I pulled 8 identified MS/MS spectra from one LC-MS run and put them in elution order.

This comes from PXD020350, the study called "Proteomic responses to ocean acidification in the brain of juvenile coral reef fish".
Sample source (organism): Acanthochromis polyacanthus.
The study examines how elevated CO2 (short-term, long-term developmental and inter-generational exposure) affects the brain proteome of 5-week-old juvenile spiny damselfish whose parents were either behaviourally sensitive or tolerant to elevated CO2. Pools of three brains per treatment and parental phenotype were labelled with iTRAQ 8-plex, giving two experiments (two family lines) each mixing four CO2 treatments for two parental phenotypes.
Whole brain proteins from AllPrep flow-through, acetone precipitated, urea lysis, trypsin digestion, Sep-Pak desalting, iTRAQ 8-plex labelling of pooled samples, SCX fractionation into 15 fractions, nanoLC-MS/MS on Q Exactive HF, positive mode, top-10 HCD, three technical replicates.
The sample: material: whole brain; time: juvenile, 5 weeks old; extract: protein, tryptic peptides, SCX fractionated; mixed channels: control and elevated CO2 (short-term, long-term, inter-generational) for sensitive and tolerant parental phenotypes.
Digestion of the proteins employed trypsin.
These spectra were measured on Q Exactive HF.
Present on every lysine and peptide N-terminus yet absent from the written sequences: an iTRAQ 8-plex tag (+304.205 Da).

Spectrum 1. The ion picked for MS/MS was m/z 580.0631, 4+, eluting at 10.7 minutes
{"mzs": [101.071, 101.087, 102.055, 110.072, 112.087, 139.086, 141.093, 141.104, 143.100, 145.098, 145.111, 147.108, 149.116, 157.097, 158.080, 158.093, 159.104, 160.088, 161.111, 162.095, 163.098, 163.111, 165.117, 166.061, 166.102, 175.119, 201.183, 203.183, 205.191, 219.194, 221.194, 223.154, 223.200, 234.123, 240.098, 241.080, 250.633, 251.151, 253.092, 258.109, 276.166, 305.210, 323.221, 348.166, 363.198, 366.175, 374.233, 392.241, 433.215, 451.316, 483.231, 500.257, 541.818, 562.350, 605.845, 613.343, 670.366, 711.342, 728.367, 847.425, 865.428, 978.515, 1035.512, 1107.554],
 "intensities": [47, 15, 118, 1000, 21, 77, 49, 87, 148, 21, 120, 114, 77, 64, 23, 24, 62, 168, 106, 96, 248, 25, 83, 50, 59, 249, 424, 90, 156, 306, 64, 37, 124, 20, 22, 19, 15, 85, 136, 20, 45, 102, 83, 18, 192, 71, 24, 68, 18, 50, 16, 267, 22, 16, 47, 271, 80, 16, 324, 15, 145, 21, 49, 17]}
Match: SKEEQELHDIHSTR
Conf.: near certain, 99%
Competing matches: -
Molecular formula: C84[13C]14H161N29[15N]2O33
Matched intensity: 53%
Neutral mass: 2316.223 Da
Order not fixed by the main ion series: K2-E4
Peak assignments: 175.12 [y1] | 276.17 [y2] | 363.20 [y3] | 500.26 [y4] | 250.63 [y4^2] | 613.34 [y5] | 728.37 [y6] | 865.43 [y7] | 433.22 [y7^2] | 978.52 [y8] | 1107.55 [y9] | 392.24 [b1] | 541.82 [b4^2] | 605.85 [b5^2] | 670.37 [b6^2] | 158.09 [y1-NH3] | 483.23 [y4-NH3] | 711.34 [y6-NH3] | 847.43 [y7-H2O] | 223.15 [int. LH-CO] | 240.10 [int. EQ-H2O] | 251.15 [int. LH] | 253.09 [int. HD] | 258.11 [int. EQ] | 366.18 [int. LHD] | 562.35 [int. KE] | 101.07 [immonium Q] | 102.06 [immonium E] | 110.07 [immonium H] | 112.09 [immonium R-NH3] | 305.21 [intact tag]

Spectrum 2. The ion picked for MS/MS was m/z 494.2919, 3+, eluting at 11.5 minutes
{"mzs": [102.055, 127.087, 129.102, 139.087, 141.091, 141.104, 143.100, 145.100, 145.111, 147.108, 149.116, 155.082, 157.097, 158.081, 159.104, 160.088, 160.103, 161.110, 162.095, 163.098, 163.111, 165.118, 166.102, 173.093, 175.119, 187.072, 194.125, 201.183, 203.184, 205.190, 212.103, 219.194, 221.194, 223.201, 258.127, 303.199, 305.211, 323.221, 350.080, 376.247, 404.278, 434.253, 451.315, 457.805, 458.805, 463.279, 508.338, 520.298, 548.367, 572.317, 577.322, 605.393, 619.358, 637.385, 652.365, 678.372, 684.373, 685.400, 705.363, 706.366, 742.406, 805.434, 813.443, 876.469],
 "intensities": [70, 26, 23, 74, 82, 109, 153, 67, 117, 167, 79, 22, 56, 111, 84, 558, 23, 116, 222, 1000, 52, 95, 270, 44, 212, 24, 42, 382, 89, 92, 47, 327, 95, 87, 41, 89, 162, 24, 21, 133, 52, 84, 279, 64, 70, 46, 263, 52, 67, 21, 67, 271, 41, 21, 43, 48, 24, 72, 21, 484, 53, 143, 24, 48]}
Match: ASGGEVAPGK
Conf.: near certain, 99%
Competing matches: -
Molecular formula: C50[13C]14H109N17[15N]2O20
Matched intensity: 27%
Neutral mass: 1479.854 Da
Order not fixed by the main ion series: none
Peak assignments: 451.32 [y1] | 508.34 [y2] | 605.39 [y3] | 303.20 [y3^2] | 376.25 [b1] | 463.28 [b2] | 520.30 [b3] | 577.32 [b4] | 706.37 [b5] | 805.43 [b6] | 876.47 [b7] | 678.37 [a5] | 102.06 [immonium E] | 305.21 [intact tag]

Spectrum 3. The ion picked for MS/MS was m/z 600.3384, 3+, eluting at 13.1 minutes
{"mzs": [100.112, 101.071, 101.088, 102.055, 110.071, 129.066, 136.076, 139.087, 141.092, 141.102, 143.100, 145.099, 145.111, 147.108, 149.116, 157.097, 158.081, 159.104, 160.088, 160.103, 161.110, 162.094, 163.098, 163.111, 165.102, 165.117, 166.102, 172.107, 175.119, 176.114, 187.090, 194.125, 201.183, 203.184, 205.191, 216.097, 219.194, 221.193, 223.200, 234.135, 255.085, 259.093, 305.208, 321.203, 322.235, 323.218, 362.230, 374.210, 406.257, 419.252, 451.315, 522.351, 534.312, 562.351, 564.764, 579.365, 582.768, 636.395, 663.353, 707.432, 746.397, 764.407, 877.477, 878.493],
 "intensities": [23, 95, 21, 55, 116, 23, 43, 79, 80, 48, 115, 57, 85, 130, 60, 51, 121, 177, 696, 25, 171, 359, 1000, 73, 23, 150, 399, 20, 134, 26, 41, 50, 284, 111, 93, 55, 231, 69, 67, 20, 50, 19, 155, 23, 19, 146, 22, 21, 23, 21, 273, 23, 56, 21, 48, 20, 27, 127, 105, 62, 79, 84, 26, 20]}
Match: TQETLSQAGQK
Conf.: very likely, 90%
Competing matches: -
Molecular formula: C62[13C]14H131N21[15N]2O26
Matched intensity: 17%
Neutral mass: 1797.993 Da
Order not fixed by the main ion series: S6-Q7
Peak assignments: 451.32 [y1] | 579.37 [y2] | 636.40 [y3] | 707.43 [y4] | 406.26 [b1] | 534.31 [b2] | 663.35 [b3] | 764.41 [b4] | 877.48 [b5] | 562.35 [y2-NH3] | 746.40 [b4-H2O] | 101.07 [immonium Q] | 102.06 [immonium E] | 305.21 [intact tag]

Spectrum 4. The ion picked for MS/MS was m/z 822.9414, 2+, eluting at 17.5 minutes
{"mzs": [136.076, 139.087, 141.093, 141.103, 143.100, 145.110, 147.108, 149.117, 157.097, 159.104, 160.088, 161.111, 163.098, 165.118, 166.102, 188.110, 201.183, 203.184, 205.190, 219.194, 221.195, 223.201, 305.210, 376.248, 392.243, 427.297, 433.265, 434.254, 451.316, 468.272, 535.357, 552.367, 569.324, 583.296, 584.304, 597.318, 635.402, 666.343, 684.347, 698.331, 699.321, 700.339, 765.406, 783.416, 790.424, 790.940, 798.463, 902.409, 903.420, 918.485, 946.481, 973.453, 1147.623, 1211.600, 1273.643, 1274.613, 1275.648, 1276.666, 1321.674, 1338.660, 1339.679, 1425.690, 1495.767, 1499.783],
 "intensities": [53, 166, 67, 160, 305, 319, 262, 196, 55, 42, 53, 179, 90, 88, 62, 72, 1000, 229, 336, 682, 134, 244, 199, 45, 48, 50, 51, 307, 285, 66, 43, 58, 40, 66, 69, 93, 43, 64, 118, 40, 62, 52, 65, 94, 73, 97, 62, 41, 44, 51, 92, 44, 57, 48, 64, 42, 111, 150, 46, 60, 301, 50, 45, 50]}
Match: EYSVYM(ox)TK
Conf.: near certain, 99%
Competing matches: -
Molecular formula: C60[13C]14H117N15[15N]2O22S
Matched intensity: 21%
Neutral mass: 1643.868 Da
Order not fixed by the main ion series: none
Peak assignments: 451.32 [y1] | 552.37 [y2] | 434.25 [b1] | 597.32 [b2] | 684.35 [b3] | 783.42 [b4] | 946.48 [b5] | 635.40 [y3-CH4SO] | 798.46 [y4-CH4SO] | 1147.62 [y7-CH4SO] | 666.34 [b3-H2O] | 765.41 [b4-H2O] | 569.32 [a2] | 918.49 [a5] | 790.94 [p-CH4SO^2] | 136.08 [immonium Y] | 305.21 [intact tag]

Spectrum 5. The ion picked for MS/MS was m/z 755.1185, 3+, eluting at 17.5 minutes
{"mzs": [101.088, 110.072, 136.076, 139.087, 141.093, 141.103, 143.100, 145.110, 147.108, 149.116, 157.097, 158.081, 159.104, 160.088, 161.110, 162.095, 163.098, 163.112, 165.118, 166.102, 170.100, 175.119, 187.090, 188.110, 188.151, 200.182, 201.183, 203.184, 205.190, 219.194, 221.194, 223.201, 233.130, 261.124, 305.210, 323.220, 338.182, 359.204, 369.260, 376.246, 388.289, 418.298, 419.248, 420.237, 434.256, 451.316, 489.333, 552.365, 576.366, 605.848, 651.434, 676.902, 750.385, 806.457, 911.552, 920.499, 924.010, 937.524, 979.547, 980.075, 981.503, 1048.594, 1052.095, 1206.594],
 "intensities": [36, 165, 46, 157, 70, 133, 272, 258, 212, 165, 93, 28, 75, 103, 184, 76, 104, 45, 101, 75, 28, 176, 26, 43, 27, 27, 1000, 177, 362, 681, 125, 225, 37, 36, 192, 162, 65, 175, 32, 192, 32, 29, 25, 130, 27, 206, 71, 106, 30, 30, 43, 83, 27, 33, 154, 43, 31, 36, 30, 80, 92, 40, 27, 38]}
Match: ALSTENKPYVTK
Conf.: very likely, 90%
Competing matches: -
Molecular formula: C81[13C]21H171N24[15N]3O29
Matched intensity: 16%
Neutral mass: 2262.334 Da
Order not fixed by the main ion series: T4-E5, P8-Y9
Peak assignments: 451.32 [y1] | 552.37 [y2] | 651.43 [y3] | 911.55 [y5] | 376.25 [b1] | 489.33 [b2] | 576.37 [b3] | 806.46 [b5] | 920.50 [b6] | 676.90 [b7^2] | 136.08 [immonium Y] | 305.21 [intact tag]

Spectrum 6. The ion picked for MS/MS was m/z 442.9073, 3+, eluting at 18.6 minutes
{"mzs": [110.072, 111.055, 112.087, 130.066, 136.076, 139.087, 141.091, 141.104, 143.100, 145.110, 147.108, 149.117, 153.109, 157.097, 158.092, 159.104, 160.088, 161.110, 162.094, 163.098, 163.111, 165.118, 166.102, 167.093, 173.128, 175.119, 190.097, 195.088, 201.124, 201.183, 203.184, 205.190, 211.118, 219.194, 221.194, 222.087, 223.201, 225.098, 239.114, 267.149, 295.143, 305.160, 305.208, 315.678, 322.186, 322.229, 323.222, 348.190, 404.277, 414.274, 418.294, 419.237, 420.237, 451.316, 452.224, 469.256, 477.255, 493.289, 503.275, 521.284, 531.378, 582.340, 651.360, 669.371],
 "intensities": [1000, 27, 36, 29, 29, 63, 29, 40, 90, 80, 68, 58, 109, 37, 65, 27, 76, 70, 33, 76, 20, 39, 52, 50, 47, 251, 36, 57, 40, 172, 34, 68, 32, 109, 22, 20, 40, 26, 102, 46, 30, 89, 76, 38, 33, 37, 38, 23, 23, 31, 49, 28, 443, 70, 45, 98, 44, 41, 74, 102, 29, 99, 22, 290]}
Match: DTHSIFFR
Conf.: near certain, 99%
Competing matches: -
Molecular formula: C54[13C]7H91N16[15N]O16
Matched intensity: 59%
Neutral mass: 1325.700 Da
Order not fixed by the main ion series: none
Peak assignments: 175.12 [y1] | 322.19 [y2] | 469.26 [y3] | 582.34 [y4] | 669.37 [y5] | 420.24 [b1] | 521.28 [b2] | 503.28 [b6^2] | 158.09 [y1-NH3] | 305.16 [y2-NH3] | 452.22 [y3-NH3] | 651.36 [y5-H2O] | 493.29 [a2] | 173.13 [int. SI-CO] | 201.12 [int. SI] | 211.12 [int. TH-CO] | 225.10 [int. HS] | 239.11 [int. TH] | 267.15 [int. FF-CO] | 295.14 [int. FF] | 348.19 [int. SIF] | 110.07 [immonium H] | 112.09 [immonium R-NH3]

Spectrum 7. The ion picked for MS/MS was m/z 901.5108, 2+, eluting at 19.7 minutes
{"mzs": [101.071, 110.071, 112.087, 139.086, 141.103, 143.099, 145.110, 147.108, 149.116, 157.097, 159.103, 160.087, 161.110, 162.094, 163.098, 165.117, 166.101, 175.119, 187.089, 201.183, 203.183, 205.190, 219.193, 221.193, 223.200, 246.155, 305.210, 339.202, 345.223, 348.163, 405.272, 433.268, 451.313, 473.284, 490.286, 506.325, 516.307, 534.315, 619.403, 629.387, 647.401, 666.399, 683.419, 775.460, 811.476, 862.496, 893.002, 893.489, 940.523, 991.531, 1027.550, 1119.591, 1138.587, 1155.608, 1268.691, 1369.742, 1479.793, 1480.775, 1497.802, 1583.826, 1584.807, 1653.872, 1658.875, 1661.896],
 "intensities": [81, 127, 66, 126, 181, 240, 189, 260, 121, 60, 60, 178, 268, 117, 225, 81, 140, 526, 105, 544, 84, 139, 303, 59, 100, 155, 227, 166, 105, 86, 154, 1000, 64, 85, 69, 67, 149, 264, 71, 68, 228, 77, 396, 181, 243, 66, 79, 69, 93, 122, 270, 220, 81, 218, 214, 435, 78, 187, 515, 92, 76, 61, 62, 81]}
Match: QTLQSEQPLQVAR
Conf.: near certain, 99%
Competing matches: -
Molecular formula: C70[13C]7H132N23[15N]O25
Matched intensity: 53%
Neutral mass: 1801.007 Da
Order not fixed by the main ion series: P8-L9
Peak assignments: 175.12 [y1] | 246.16 [y2] | 345.22 [y3] | 473.28 [y4] | 683.42 [y6] | 811.48 [y7] | 940.52 [y8] | 1027.55 [y9] | 1155.61 [y10] | 1268.69 [y11] | 1369.74 [y12] | 433.27 [b1] | 534.32 [b2] | 647.40 [b3] | 775.46 [b4] | 862.50 [b5] | 991.53 [b6] | 1119.59 [b7] | 1138.59 [y10-NH3] | 516.31 [b2-H2O] | 629.39 [b3-H2O] | 405.27 [a1] | 506.33 [a2] | 619.40 [a3] | 339.20 [int. QPL] | 101.07 [immonium Q] | 112.09 [immonium R-NH3] | 305.21 [intact tag]

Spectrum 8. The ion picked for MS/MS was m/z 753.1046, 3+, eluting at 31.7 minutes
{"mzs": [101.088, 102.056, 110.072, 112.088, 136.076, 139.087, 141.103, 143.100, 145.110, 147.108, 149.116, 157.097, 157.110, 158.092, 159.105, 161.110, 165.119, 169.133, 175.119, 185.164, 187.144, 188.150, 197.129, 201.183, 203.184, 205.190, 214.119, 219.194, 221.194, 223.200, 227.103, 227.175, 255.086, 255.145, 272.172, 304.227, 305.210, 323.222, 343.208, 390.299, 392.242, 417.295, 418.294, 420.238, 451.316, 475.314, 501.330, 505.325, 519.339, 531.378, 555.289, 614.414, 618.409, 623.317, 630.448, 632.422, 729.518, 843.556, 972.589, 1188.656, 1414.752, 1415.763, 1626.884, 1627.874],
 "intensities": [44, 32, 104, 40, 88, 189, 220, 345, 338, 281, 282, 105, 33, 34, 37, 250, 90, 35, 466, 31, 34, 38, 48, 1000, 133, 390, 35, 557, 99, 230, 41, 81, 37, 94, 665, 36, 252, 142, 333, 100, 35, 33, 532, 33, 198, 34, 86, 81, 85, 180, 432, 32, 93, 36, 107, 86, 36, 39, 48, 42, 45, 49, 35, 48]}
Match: LLVVNPETDAFFKR
Conf.: very likely, 90%
Competing matches: -
Molecular formula: C91[13C]14H169N25[15N]2O27
Matched intensity: 21%
Neutral mass: 2256.292 Da
Order not fixed by the main ion series: P6-E7, T8-D9, A10-K13
Peak assignments: 175.12 [y1] | 972.59 [y5] | 1188.66 [y7] | 1414.75 [y9] | 1627.87 [y11] | 418.29 [b1] | 531.38 [b2] | 630.45 [b3] | 729.52 [b4] | 843.56 [b5] | 158.09 [y1-NH3] | 390.30 [a1] | 102.06 [immonium E] | 112.09 [immonium R-NH3] | 305.21 [intact tag] | 1415.76 [y9+i]